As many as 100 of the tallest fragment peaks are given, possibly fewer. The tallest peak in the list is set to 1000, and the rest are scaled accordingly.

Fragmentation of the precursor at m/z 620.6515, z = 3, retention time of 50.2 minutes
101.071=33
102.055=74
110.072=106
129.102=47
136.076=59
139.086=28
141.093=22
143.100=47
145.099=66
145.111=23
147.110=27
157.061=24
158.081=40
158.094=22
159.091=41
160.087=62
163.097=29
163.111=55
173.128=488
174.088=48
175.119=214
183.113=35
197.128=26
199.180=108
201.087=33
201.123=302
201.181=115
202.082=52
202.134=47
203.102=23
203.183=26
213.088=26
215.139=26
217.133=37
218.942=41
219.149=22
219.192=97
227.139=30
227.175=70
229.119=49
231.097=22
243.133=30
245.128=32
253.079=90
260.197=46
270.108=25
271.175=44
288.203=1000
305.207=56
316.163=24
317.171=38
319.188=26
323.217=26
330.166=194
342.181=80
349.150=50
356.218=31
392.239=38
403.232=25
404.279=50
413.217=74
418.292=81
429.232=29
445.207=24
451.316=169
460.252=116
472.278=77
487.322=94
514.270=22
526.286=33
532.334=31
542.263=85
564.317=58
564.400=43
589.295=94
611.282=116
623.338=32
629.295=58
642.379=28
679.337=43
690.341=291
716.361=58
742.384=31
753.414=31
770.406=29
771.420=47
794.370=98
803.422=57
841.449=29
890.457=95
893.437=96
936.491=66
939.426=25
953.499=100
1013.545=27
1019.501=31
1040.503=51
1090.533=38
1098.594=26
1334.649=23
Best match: TVEVPPFAESITEGDIR
Estimated confidence: high, 99%
Other possibilities: nothing close
Modified residues: none
Molecular formula: C82H130N20O29
Precursor error: +0.8 ppm
Bond coverage: 15 of 16
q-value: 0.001
Taxon: Penaeus vannamei
Precursor neutral mass: 1858.933 Da
Marked peaks:
102.06 → immonium E
158.09 → y(1)-NH3+
173.13 → a(2)+
175.12 → y(1)+
183.11 → b(2)-H2O+
197.13 → internal VP
201.09 → internal AE
201.12 → b(2)+
203.10 → internal TE-CO
213.09 → internal TE-H2O
215.14 → internal IT
217.13 → internal PF-CO
229.12 → internal VE
231.10 → internal TE
245.13 → internal PF
271.18 → y(2)-NH3+
288.20 → y(2)+
316.16 → internal PFA
330.17 → b(3)+
342.18 → internal PPF
403.23 → y(3)+
413.22 → internal PPFA
429.23 → b(4)+
445.21 → internal PFAE
460.25 → y(4)+
526.29 → b(5)+
542.26 → internal PPFAE
589.30 → y(5)+
623.34 → b(6)+
629.30 → internal PPFAES
690.34 → y(6)+
716.36 → y(13)++
770.41 → b(7)+
803.42 → y(7)+
841.45 → b(8)+
890.46 → y(8)+
1019.50 → y(9)+
1090.53 → y(10)+
1334.65 → y(12)+

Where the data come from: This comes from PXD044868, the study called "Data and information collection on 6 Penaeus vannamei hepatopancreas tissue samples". Species of origin: Penaeus vannamei. Sample details: material: hepatopancreas; treatment: white spot syndrome virus infection; time: 12 h post infection. Proteins were proteolysed with trypsin. MS used: Q Exactive HF.